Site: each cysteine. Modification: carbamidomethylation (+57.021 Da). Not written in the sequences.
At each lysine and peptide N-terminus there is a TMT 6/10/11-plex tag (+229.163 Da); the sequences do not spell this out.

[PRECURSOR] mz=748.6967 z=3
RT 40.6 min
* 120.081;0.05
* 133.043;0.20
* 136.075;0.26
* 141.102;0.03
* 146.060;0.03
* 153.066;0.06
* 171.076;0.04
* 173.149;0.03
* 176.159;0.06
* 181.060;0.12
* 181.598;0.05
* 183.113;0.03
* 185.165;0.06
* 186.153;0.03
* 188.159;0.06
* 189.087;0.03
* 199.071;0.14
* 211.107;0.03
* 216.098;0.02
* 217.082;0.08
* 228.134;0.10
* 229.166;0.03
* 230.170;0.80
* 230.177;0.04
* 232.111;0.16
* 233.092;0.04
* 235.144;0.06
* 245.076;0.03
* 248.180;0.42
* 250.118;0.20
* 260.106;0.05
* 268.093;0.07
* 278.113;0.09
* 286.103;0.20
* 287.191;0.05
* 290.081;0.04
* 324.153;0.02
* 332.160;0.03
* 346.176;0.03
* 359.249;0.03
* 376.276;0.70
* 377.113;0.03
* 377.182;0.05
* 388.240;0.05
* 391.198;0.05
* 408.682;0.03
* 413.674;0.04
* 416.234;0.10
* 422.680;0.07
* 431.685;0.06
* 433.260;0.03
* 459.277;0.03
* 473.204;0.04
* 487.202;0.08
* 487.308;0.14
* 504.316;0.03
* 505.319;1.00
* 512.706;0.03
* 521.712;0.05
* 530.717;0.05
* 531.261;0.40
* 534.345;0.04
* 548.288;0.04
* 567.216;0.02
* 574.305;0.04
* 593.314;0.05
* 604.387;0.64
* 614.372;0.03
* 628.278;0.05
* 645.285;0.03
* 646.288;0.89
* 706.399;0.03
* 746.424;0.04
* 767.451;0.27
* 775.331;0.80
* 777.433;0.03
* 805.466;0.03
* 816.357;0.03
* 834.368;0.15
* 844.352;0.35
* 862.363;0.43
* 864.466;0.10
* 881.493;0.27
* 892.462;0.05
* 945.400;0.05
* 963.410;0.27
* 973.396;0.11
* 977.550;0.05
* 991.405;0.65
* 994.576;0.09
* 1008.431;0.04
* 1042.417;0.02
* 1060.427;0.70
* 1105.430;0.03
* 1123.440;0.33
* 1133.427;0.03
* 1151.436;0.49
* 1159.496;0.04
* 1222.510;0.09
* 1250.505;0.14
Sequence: GEDDESECVINYVEK
Estimated probability: 99%
Mods: only the fixed ones
Calculated mass: 2243.0669 Da
Bond coverage: 14 of 14
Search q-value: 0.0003
Order not fixed by the main ion series: none
Assigned peaks: 376.276 -> y1, 505.319 -> y2, 604.387 -> y3, 767.451 -> y4, 881.493 -> y5, 994.576 -> y6, 287.191 -> b1, 416.234 -> b2, 531.261 -> b3, 646.288 -> b4, 775.331 -> b5, 862.363 -> b6, 991.405 -> b7, 1151.436 -> b8, 1250.505 -> b9, 359.249 -> y1-17, 487.308 -> y2-18, 864.466 -> y5-17, 977.550 -> y6-17, 628.278 -> b4-18, 844.352 -> b6-18, 973.396 -> b7-18, 1133.427 -> b8-18, 388.240 -> a2, 834.368 -> a6, 963.410 -> a7, 1123.440 -> a8, 1222.510 -> a9, 189.087 -> int. ES-28, 199.071 -> int. ES-18, 217.082 -> int. ES, 228.134 -> int. IN, 232.111 -> int. CV-28, 245.076 -> int. ED, 250.118 -> int. NY-28, 260.106 -> int. CV, 278.113 -> int. NY, 290.081 -> int. EC, 377.113 -> int. SEC, 377.182 -> int. NYV, 391.198 -> int. INY, 133.043 -> immonium C(cam), 136.075 -> immonium Y, 230.170 -> cleaved tag

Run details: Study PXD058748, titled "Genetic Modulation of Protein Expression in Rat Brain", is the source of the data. This one is from Rattus norvegicus. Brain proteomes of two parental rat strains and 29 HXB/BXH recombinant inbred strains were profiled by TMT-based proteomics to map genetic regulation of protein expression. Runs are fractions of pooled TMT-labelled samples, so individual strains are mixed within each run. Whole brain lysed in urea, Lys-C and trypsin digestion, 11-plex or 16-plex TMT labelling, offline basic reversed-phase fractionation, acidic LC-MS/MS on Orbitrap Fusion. Conditions of this sample: material: whole brain. Digestion was done with trypsin. Fragment spectra were generated by HCD and measured on Orbitrap Fusion.